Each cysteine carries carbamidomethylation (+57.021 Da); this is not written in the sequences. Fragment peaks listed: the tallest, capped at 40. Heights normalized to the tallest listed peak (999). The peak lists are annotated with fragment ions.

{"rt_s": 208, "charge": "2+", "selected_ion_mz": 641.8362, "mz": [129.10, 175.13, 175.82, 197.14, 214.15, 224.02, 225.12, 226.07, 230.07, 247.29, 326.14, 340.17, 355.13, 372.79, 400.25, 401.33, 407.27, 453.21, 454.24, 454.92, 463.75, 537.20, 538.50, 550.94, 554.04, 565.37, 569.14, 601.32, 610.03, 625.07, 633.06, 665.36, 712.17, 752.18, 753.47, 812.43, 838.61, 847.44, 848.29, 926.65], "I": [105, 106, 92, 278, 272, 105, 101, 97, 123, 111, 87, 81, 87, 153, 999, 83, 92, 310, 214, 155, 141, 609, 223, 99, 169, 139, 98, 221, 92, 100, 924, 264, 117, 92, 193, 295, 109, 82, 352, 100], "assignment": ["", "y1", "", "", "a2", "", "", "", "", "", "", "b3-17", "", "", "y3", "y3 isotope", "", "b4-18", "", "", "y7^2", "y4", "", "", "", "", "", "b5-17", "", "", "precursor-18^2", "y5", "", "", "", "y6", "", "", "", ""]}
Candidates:
* QLDNFKHPQR, firm
Precursor error: +0.0 ppm
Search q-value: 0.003

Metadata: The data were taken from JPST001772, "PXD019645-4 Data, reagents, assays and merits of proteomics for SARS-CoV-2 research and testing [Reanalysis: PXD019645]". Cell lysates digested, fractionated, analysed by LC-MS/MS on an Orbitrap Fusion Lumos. The digest was prepared with trypsin. Which instrument? Orbitrap Fusion Lumos. Low-resolution MS/MS; allow 0.5 m/z on fragment masses.